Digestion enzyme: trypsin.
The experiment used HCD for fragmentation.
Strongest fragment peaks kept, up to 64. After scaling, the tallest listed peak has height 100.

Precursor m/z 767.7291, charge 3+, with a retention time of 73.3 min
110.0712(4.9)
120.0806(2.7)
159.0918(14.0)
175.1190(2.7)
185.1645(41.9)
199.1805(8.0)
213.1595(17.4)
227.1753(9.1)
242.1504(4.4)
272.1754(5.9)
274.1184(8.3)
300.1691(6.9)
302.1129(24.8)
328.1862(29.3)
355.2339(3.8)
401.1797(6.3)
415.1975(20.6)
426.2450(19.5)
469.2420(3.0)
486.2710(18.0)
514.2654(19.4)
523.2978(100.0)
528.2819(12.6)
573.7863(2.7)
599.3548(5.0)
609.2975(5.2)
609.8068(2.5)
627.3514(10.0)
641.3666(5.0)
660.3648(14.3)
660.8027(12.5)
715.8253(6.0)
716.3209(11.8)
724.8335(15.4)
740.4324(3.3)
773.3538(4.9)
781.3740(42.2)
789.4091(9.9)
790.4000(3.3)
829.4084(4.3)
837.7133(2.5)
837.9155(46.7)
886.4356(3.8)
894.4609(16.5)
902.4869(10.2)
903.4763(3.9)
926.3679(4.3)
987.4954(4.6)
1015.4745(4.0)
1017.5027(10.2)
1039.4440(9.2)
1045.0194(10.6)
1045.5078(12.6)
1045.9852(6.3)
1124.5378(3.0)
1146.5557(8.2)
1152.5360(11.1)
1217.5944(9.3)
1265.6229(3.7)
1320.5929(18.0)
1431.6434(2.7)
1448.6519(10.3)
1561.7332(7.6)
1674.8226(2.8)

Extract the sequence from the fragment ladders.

For the precursor at m/z 767.7291 in charge state 3+, the neutral mass is 2300.165 Da.

y ions: C-terminus first, starting mass water plus a proton (19.018):
y1 175.1190: +156.1012 = R
y(n) 426.2450: +251.1260 = residues left unassigned
y(n) 523.2978: +97.0528 = P
y(n) 660.3648: +137.0670 = H
y(n) 789.4091: +129.0443 = E
y(n) 902.4869: +113.0778 = L/I
y(n) 1017.5027: +115.0158 = D
y(n) 1146.5557: +129.0530 = E
y(n) 1217.5944: +71.0387 = A
y(n) 1320.5929: +102.9985 = C
y(n) 1448.6519: +128.0590 = Q
y(n) 1561.7332: +113.0813 = L/I
y(n) 1674.8226: +113.0894 = L/I
Final y -> MH+: 626.35 = residues left unassigned

b ions read from the N-terminal end; the starting point is a proton (1.007):
b2 213.1595: +212.1522 = perhaps L/I + V (order unknown)
b3 328.1862: +115.0267 = D
b4 514.2654: +186.0792 = W
b5 627.3514: +113.0860 = L/I
b6 740.4324: +113.0810 = L/I

These singly charged ions give only part of the sequence: <212.1522>DWLLLQCAEDLEHP<251.1260>R. Leu and Ile weigh the same, so both are written L.

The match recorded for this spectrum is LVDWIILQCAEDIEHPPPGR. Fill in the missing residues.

- LV: calculated 212.152, observed 212.1522
- PPG: calculated 251.127, observed 251.1260
The whole peptide comes to 2300.162 Da, against 2300.165 measured.

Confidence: 0.99
Labelled peaks: 110.0712 -> imm(H); 159.0918 -> imm(W); 175.1190 -> y1; 185.1645 -> a2; 199.1805 -> internal II-28; 213.1595 -> b2; 227.1753 -> internal II; 242.1504 -> internal LQ; 272.1754 -> internal WI-28; 274.1184 -> internal DW-28; 300.1691 -> internal WI; 302.1129 -> internal DW; 328.1862 -> b3; 355.2339 -> internal ILQ; 401.1797 -> internal VDW; 415.1975 -> internal DWI; 426.2450 -> y4; 486.2710 -> a4; 514.2654 -> b4; 523.2978 -> y5; 528.2819 -> internal DWII; 573.7863 -> y10^2; 599.3548 -> a5; 609.2975 -> y11^2; 627.3514 -> b5; 660.3648 -> y6; 660.8027 -> y12^2; 715.8253 -> y13-18^2; 716.3209 -> y13-17^2; 724.8335 -> y13^2; 740.4324 -> b6; 781.3740 -> y14^2; 789.4091 -> y7; 829.4084 -> y15-17^2; 837.9155 -> y15^2; 894.4609 -> y16^2; 902.4869 -> y8; 987.4954 -> y17^2; 1017.5027 -> y9; 1045.0194 -> y18^2; 1146.5557 -> y10; 1217.5944 -> y11; 1320.5929 -> y12; 1431.6434 -> y13-17; 1448.6519 -> y13; 1561.7332 -> y14; 1674.8226 -> y15